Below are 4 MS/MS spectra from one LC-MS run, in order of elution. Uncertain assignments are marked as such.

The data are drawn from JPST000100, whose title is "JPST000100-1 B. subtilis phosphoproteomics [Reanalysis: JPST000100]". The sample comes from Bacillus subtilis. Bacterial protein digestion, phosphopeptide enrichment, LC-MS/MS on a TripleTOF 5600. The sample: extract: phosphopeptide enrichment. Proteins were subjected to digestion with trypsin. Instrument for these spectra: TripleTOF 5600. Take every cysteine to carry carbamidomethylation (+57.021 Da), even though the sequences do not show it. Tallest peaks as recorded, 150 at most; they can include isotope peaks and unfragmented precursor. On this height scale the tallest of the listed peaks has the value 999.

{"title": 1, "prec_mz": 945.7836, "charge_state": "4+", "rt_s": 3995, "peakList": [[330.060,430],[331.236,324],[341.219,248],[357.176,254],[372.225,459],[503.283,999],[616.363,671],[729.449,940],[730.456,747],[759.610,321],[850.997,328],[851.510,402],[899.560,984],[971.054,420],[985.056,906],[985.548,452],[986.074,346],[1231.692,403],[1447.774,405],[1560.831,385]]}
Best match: LVQLEEKRHLLLIDMHHIITDGSSTGILIGDLAK picked at isotope +1 (tentative, 45%); or LVQLEEKRHLLLIDMHHIITDGSSTGILIGDIAK picked at isotope +1 (tentative, 45%)
Peaks accounted for for the leading candidate: 331.236 -> y3, 503.283 -> y5, 616.363 -> y6, 729.449 -> y7, 899.560 -> y9, 1231.692 -> y13, 1447.774 -> y15, 1560.831 -> y16, 341.219 -> b3, 850.997 -> b14(2+), 985.056 -> b16(2+), 357.176 -> GDLA internal, 730.456 -> y7+i

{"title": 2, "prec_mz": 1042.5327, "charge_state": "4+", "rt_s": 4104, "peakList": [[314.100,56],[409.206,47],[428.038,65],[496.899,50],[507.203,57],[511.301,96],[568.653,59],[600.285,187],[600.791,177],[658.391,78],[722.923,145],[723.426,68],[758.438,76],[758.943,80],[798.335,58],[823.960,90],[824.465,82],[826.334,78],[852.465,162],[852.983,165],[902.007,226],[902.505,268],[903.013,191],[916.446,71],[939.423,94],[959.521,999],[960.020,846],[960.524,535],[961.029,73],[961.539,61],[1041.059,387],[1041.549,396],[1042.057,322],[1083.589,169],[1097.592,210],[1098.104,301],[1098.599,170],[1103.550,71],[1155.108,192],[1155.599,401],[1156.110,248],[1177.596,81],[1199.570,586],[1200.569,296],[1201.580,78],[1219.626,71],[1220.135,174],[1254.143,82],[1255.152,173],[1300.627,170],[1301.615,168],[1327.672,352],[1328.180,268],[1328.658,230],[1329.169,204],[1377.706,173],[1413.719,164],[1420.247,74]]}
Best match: ARIGHIVEARVLEAMGVDYIDESEVLTPADEEFHLNK picked at isotope +1 (good, 90%)
Chemical formula: C183H289N49O60S
Matched intensity: 68%
Backbone bonds with an ion: 16 of 36
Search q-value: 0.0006
Peaks accounted for: 511.301 -> y4, 916.446 -> y7, 1199.570 -> y10, 600.285 -> y10(2+), 1300.627 -> y11, 1413.719 -> y12, 658.391 -> b12(2+), 722.923 -> b13(2+), 758.438 -> b14(2+), 823.960 -> b15(2+), 852.465 -> b16(2+), 568.653 -> b16(3+), 902.007 -> b17(2+), 959.521 -> b18(2+), 1097.592 -> b20(2+), 1155.108 -> b21(2+), 1219.626 -> b22(2+), 1327.672 -> b24(2+), 1254.143 -> b23-18(2+), 600.791 -> y10(2+)+i, 723.426 -> b13(2+)+i, 758.943 -> b14(2+)+i, 824.465 -> b15(2+)+i, 902.505 -> b17(2+)+i, 903.013 -> b17(2+)+2i, 960.020 -> b18(2+)+i, 960.524 -> b18(2+)+2i, 961.029 -> b18(2+)+3i, 1155.599 -> b21(2+)+i, 1156.110 -> b21(2+)+2i, 1200.569 -> y10+i, 1201.580 -> y10+2i, 1220.135 -> b22(2+)+i, 1328.180 -> b24(2+)+i

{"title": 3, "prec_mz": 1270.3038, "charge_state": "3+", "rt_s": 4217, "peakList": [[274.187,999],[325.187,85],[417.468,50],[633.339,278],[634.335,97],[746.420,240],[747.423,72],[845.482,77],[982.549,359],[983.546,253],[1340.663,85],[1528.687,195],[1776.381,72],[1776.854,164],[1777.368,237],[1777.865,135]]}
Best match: KQPVQYFWWSRYDLQTEVLNEDHVLPFDVR picked at isotope +1 (tentative, 55%)
Peaks accounted for: 274.187 -> y2, 633.339 -> y5, 746.420 -> y6, 845.482 -> y7, 982.549 -> y8, 1340.663 -> y11, 1776.381 -> y28(2+), 325.187 -> QPV internal, 747.423 -> y6+i, 983.546 -> y8+i

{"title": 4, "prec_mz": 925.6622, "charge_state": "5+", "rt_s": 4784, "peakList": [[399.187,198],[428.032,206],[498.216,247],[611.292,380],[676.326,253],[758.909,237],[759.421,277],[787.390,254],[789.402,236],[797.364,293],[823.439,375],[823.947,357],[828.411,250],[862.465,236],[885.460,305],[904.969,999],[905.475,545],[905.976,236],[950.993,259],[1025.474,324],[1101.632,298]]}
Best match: VCTHIADLDFNKIQIYVGNYDFWYESSQLALKLSQEANK picked at isotope +3 (fair, 75%); or VCTHIADLDFNKIQIYVGN[Deamidated]YDFWYESSQLALKLSQEANK picked at isotope +2 (speculative, 10%)
Peaks accounted for for the leading candidate: 676.326 -> y6, 789.402 -> y7, 1101.632 -> y10, 758.909 -> y14(2+), 823.439 -> y15(2+), 904.969 -> y16(2+), 498.216 -> b4, 611.292 -> b5, 797.364 -> b7, 399.187 -> b7(2+), 1025.474 -> b9, 828.411 -> b14(2+), 823.947 -> y15(2+)+i, 905.475 -> y16(2+)+i, 905.976 -> y16(2+)+2i